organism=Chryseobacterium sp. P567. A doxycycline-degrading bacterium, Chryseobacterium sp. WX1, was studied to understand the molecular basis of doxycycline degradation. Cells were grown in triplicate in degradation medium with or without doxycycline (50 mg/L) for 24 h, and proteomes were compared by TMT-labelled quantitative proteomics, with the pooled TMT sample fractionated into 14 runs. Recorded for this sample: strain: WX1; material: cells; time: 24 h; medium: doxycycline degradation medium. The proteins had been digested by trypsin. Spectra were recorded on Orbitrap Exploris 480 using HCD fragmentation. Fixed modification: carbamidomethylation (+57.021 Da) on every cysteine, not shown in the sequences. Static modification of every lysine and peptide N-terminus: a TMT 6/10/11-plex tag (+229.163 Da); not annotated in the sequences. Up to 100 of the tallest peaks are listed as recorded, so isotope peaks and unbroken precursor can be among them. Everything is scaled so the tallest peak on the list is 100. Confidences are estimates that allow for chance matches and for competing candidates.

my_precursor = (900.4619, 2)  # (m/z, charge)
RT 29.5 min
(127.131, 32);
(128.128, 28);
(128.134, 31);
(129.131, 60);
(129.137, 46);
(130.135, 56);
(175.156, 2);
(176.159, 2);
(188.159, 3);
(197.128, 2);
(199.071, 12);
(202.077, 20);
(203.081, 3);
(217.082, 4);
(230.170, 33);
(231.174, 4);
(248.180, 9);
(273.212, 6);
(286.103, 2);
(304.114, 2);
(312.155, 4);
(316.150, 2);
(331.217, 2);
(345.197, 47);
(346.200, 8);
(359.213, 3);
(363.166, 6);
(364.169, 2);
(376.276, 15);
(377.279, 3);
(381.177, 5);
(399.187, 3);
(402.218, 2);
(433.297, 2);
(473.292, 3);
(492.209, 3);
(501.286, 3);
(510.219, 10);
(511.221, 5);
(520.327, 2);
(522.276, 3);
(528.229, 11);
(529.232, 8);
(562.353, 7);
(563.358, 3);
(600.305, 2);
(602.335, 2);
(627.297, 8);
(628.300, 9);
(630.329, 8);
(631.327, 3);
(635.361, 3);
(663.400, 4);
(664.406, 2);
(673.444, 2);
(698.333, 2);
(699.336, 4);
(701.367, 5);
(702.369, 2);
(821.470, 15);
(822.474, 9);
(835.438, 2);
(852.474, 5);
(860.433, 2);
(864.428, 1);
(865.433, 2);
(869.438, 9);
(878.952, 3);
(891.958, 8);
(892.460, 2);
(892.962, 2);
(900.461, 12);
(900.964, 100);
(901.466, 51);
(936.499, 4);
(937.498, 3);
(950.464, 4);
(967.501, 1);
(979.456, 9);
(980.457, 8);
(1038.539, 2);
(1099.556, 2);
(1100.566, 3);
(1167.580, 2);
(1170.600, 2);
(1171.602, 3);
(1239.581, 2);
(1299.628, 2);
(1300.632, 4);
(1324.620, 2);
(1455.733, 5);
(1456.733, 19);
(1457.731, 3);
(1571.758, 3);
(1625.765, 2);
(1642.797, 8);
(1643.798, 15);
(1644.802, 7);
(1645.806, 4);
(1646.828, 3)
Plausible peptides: {"N[Deamidated]GVEAYDGTTWK": "99%"}
PTMs: deamidation on N1; Cleavages seen: 10 of 11; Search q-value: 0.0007; Observed mass: 1798.909 Da; Order taken from the database: G8-T9
Peak identities:
  376.276 y1
  562.353 y2
  663.400 y3
  821.470 y5
  936.499 y6
  1099.556 y7
  1170.600 y8
  1455.733 y11
  345.197 b1
  402.218 b2
  501.286 b3
  630.329 b4
  701.367 b5
  864.428 b6
  979.456 b7
  473.292 a3
  602.335 a4
  891.958 precursor-17^2
  900.461 precursor^2
  230.170 tag ion
  127.131 reporter ion
  128.128 reporter ion
  128.134 reporter ion
  129.131 reporter ion
  129.137 reporter ion
  130.135 reporter ion
  231.174 tag ion 13C
  346.200 b1 13C
  377.279 y1 13C
  563.358 y2 13C
  631.327 b4 13C
  664.406 y3 13C
  702.369 b5 13C
  822.474 y5 13C
  892.460 precursor-17^2 13C
  892.962 precursor-17^2 13C2
  937.498 y6 13C
  980.457 b7 13C